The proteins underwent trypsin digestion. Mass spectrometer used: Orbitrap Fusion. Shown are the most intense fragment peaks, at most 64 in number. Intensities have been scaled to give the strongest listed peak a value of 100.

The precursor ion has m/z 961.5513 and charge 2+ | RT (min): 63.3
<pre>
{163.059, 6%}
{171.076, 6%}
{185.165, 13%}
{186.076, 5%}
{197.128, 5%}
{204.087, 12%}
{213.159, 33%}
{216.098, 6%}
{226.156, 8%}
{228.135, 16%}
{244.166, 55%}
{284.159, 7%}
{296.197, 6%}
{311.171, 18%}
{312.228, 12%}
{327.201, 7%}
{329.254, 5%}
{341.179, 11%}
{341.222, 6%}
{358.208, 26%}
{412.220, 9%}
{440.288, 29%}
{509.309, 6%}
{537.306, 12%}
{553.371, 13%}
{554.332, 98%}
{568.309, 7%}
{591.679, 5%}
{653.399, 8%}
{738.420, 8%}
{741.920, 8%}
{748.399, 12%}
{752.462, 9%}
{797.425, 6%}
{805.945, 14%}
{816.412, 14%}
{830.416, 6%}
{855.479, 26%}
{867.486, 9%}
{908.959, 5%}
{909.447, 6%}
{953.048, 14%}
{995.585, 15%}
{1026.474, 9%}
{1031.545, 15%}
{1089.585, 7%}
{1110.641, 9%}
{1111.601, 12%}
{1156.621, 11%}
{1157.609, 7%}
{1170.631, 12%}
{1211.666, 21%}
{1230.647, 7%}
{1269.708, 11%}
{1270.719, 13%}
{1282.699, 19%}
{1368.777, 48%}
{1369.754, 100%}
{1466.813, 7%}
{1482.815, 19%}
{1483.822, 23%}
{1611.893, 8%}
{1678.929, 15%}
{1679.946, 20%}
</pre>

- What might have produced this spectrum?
  LVVQISATDKDVVPVNPK
Match confidence: very strong, 99%

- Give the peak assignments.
  - a2, 185.165
- internal VP, 197.128
- b2, 213.159
- y2-H2O, 226.156
- internal VQ, 228.135
- y2, 244.166
- internal VVP, 296.197
- internal PVN, 311.171
- b3, 312.228
- internal VVQ, 327.201
- y3-NH3, 341.179
- internal VQI, 341.222
- y3, 358.208
- b4, 440.288
- y5-NH3, 537.306
- b5, 553.371
- y5, 554.332
- y6, 653.399
- y14²⁺, 741.920
- y7, 752.462
- y15-NH3²⁺, 797.425
- y15²⁺, 805.945
- y16²⁺, 855.479
- y8, 867.486
- prec-NH3²⁺, 953.048
- y9, 995.585
- b11, 1170.631
- y11, 1211.666
- b12, 1269.708
- b12 13C, 1270.719
- y12, 1282.699
- b13, 1368.777
- y14, 1482.815
- y14 13C, 1483.822
- b16, 1678.929
- b16 13C, 1679.946